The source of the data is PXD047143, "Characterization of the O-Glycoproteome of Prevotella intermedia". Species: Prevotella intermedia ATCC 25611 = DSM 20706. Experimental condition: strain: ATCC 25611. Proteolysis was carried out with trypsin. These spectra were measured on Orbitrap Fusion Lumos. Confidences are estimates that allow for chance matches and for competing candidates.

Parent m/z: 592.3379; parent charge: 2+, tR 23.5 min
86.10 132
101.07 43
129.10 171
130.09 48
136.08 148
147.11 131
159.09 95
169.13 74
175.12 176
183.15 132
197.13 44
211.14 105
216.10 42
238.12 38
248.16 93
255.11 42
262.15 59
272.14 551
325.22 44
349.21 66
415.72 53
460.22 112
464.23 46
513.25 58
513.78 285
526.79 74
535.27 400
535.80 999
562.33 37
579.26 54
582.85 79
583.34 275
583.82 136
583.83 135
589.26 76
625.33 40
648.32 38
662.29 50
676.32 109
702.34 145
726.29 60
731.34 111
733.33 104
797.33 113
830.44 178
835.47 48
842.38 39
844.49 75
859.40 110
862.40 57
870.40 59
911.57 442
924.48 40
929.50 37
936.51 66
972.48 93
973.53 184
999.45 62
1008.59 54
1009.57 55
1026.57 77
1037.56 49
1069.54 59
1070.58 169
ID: LPEERPITTK - almost certain, 99%
Modified residues: none | Precursor error: +0.3 ppm | Cleavages seen: 7 of 9 | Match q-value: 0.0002 | Source protein: ATP-dependent zinc metalloprotease FtsH (ftsH, A0A2G9IGA4) | Protein positions: 491-500 | Species: Prevotella intermedia | Peptide ends: one end was not made by the enzyme
Marked peaks: 147.11 = y1, 248.16 = y2, 349.21 = y3, 844.49 = y7, 973.53 = y8, 1070.58 = y9, 535.80 = y9^2+, 211.14 = b2, 625.33 = b5, 835.47 = b7, 936.51 = b8, 1037.56 = b9, 129.10 = y1-18, 130.09 = y1-17, 526.79 = y9-18^2+, 183.15 = a2, 1009.57 = a9, 583.34 = precursor-18^2+, 86.10 = imm. L/I